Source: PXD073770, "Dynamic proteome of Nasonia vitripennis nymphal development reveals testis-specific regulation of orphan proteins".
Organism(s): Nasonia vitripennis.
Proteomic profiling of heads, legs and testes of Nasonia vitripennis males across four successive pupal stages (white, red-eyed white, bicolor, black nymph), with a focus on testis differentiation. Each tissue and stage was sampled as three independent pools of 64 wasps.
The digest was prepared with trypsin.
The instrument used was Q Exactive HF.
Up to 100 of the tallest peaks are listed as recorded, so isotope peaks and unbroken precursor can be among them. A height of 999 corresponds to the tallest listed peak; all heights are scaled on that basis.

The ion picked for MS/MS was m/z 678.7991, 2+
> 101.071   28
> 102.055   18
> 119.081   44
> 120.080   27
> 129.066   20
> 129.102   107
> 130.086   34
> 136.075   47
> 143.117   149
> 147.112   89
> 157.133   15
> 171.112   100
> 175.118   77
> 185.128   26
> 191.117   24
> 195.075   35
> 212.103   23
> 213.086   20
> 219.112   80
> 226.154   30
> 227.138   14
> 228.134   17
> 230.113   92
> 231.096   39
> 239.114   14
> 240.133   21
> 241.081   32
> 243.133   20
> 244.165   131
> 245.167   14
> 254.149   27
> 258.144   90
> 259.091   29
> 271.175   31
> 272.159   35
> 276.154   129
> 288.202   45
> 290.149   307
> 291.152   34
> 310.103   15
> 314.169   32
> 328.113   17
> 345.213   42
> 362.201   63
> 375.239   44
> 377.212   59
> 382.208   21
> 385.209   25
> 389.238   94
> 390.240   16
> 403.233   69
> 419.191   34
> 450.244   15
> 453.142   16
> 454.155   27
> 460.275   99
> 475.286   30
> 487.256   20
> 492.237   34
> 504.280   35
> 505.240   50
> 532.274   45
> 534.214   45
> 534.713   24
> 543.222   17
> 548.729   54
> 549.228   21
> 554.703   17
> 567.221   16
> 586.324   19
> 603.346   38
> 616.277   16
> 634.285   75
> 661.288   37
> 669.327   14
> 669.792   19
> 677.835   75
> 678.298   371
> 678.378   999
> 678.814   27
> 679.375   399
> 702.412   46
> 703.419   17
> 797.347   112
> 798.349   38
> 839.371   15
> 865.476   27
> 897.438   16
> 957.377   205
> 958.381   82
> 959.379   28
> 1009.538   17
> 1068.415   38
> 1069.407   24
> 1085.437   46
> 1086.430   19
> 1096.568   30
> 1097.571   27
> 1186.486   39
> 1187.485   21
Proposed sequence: GLTQC(cam)YEC(cam)TPK
P(correct): 99%
Not ruled out: -
PTMs: carbamidomethylation on C5 and carbamidomethylation on C8
Molecular formula: C56H89N15O20S2
Monoisotopic mass: 1355.5850 Da
Error: -1.0 ppm
Matched intensity: 29%
Bond coverage: 9 of 10
Precursor neutral mass: 1355.584 Da
Annotation: 101.071 immonium Q; 102.055 immonium E; 129.102 y1-H2O; 130.086 y1-NH3; 136.075 immonium Y; 143.117 a2; 147.112 y1; 171.112 b2; 226.154 y2-H2O; 227.138 y2-NH3; 244.165 y2; 245.167 y2 isotope; 254.149 b3-H2O; 272.159 b3; 345.213 y3; 382.208 b4-H2O; 453.142 int(C(cam)YE); 505.240 y4; 534.214 y8-H2O++; 534.713 y8-H2O++ isotope; 543.222 y8++; 616.277 y5-H2O; 634.285 y5; 669.792 precursor-H2O++; 797.347 y6; 798.349 y6 isotope; 957.377 y7; 958.381 y7 isotope; 959.379 y7 2nd isotope; 1068.415 y8-NH3; 1085.437 y8; 1186.486 y9; 1187.485 y9 isotope